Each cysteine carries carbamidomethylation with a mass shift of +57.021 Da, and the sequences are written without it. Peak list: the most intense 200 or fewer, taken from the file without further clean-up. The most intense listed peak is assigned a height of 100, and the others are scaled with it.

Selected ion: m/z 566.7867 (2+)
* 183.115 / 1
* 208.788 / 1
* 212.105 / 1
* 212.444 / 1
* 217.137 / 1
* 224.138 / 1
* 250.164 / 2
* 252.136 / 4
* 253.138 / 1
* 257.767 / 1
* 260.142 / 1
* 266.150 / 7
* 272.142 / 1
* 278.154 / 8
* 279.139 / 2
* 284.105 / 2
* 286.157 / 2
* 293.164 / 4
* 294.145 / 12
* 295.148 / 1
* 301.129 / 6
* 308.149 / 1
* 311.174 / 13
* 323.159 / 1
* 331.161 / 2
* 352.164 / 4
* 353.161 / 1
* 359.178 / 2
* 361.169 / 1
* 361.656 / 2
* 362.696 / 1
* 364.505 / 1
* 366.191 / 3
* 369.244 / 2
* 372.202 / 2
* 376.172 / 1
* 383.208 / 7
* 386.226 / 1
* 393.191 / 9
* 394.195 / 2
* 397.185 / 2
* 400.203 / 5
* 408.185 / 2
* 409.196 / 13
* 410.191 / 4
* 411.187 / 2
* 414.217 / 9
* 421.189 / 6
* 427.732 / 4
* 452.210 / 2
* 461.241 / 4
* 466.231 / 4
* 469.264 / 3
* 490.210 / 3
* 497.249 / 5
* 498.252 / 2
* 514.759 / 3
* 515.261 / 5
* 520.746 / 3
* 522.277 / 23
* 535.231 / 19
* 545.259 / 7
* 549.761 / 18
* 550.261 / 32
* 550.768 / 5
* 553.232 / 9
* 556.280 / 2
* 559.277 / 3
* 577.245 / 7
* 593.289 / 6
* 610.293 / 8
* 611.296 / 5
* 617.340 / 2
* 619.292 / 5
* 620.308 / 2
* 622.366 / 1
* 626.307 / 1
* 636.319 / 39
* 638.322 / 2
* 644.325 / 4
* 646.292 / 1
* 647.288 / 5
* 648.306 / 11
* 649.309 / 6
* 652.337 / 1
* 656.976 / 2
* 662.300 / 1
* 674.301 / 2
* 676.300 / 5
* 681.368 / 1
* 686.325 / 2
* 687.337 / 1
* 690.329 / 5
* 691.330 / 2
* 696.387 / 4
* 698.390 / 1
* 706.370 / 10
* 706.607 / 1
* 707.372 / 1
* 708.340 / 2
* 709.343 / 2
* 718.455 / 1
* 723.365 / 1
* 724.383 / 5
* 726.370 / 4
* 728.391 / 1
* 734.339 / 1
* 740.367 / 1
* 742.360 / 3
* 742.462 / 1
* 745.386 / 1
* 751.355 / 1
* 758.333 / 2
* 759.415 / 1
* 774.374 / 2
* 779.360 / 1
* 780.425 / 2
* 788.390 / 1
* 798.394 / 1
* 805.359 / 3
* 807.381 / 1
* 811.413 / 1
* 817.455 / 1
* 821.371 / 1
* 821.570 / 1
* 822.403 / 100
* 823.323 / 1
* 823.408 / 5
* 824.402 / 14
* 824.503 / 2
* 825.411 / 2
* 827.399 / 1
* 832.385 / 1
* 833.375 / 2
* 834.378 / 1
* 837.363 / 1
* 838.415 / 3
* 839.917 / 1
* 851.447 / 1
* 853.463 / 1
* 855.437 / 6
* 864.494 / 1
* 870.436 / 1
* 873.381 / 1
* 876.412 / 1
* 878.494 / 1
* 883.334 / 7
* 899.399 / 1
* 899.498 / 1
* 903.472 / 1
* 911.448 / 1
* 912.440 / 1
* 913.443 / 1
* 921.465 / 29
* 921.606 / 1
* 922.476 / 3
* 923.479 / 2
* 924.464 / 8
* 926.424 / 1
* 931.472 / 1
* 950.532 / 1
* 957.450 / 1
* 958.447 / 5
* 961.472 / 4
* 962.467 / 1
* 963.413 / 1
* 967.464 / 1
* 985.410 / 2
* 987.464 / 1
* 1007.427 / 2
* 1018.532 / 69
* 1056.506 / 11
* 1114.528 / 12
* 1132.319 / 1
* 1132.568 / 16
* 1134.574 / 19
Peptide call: NPVWNLMMK
P(correct): 99%
Next best: -
Formula: C51H81N13O12S2; Theoretical neutral mass: 1131.5569 Da; Precursor mass error: +1.7 ppm; Bond coverage: 7 of 8
Identified fragments:
y6: 822.403
y8: 1018.532
y5: 636.319
y7: 921.465
y4: 522.277
parent: 1132.568
b3: 311.174
y3: 409.196
b3-NH3: 294.145
b6-H2O: 706.370
int WNL: 414.217
y2: 278.154
int WNLM: 545.259
int PVW: 383.208
int WN: 301.129
b5-H2O: 593.289
b7: 855.437
int VWN: 400.203
b4: 497.249
b6: 724.383
y5-NH3: 619.292
y6 13C: 823.408
a6: 696.387
b3-H2O: 293.164
y7++: 461.241
y7 13C: 922.476
y6-NH3: 805.359
b4 13C: 498.252
int NLM: 359.178
int VW: 286.157
y7 13C2: 923.479
b2: 212.105
int LMM: 376.172
y2-H2O: 260.142
b6-H2O 13C: 707.372
b3-NH3 13C: 295.148

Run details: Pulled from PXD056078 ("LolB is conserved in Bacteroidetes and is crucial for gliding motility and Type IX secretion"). The material is from Flavobacterium johnsoniae. The proteins had been digested by trypsin. These spectra were measured on timsTOF Pro.